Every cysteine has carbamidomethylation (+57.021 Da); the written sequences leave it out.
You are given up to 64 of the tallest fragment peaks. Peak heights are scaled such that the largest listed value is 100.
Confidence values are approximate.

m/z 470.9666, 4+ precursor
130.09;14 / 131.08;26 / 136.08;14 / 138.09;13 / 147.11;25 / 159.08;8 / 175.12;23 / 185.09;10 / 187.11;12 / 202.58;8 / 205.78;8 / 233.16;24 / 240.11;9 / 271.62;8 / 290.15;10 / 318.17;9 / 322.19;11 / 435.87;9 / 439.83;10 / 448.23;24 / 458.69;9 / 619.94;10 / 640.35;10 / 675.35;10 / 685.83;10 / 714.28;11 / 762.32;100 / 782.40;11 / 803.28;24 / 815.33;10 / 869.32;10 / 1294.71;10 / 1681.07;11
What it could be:
#1 GTKYPATM(ox)VTTGDHDDR (strong)
Modifications: oxidation on M8
Formula: C77H121N23O30S
Calculated monoisotopic mass: 1879.8370 Da
Matched intensity: 23%
Bond coverage: 7 of 16
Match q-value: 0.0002
Fragment matches:
175.12 → y1
290.15 → y2
271.62 → y4²⁺
714.28 → y6
815.33 → y7
458.69 → y8²⁺
159.08 → b2
131.08 → a2
136.08 → Y immonium

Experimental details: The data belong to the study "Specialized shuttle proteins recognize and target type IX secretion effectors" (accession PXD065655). Taxon: Flavobacterium johnsoniae. Conditions of this sample: strain: CJ1827 (streptomycin-resistant derivative of ATCC 17061); material: cell lysate; medium: Casitone Yeast Extract (CYE); extract: anti-GFP co-immunoprecipitation after DSSO cross-linking. The proteins had been digested by trypsin. The experiment used Q Exactive Plus as its mass spectrometer. Note that fragments of known charge are reported as if singly charged.